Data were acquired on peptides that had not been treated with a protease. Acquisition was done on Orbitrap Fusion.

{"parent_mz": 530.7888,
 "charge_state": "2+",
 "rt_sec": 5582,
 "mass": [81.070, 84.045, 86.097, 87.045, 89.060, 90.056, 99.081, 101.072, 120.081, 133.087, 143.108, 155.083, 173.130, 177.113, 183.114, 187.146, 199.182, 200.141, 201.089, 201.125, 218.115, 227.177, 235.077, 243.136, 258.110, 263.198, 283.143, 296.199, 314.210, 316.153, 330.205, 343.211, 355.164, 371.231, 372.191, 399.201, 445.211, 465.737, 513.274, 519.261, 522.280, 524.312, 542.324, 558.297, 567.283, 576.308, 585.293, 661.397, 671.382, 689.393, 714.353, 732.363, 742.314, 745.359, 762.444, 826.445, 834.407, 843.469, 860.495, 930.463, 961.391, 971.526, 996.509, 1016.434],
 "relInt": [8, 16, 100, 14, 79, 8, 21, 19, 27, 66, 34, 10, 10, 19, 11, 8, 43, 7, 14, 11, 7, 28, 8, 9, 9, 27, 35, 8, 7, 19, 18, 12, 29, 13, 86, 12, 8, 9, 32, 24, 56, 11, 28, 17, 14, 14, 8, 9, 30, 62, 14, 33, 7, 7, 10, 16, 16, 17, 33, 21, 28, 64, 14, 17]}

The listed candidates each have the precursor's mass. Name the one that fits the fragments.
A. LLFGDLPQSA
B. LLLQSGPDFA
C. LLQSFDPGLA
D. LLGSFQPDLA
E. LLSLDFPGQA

E (LLSLDFPGQA). Number of matched b and y ions: 4 for A, 4 for B, 4 for C, 5 for D and 11 for E.

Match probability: 0.99
Assignments: imm(Q-17) (84.045), imm(L/I) (86.097), y1 (90.056), imm(Q) (101.072), imm(F) (120.081), PG internal (155.083), LS-28 internal (173.130), LS-18 internal (183.114), a2 (199.182), y2-17 (201.089), LS internal (201.125), y2 (218.115), b2 (227.177), y3-17 (258.110), PGQ internal (283.143), b3-18 (296.199), b3 (314.210), SLD internal (316.153), y4-17 (355.164), y4 (372.191), y5 (519.261), precursor-17^2+ (522.280), b5-18 (524.312), b5 (542.324), a6 (661.397), b6-18 (671.382), b6 (689.393), y8 (834.407), b8 (843.469), y9-17 (930.463), b9 (971.526)